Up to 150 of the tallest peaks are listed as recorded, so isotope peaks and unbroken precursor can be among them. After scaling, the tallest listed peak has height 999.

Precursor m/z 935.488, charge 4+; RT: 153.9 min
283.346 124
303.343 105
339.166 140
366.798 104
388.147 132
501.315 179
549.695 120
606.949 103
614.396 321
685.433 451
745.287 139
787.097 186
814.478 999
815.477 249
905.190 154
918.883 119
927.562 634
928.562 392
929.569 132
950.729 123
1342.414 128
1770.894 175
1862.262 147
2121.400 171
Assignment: ISQIQEYVDYNGGPGVQHIALNTSNIIEAIVNLR (toss-up)
Precursor neutral mass: 3737.923 Da
Fragment annotation: y4 (501.315), y5 (614.396), y6 (685.433), y7 (814.478), y8 (927.562), y7 iso1 (815.477), y8 iso1 (928.562), y8 iso2 (929.569)

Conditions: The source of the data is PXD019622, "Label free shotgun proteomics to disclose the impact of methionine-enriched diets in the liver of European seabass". Species of origin: Dicentrarchus labrax. The sample was digested using trypsin. These spectra were measured on Q Exactive.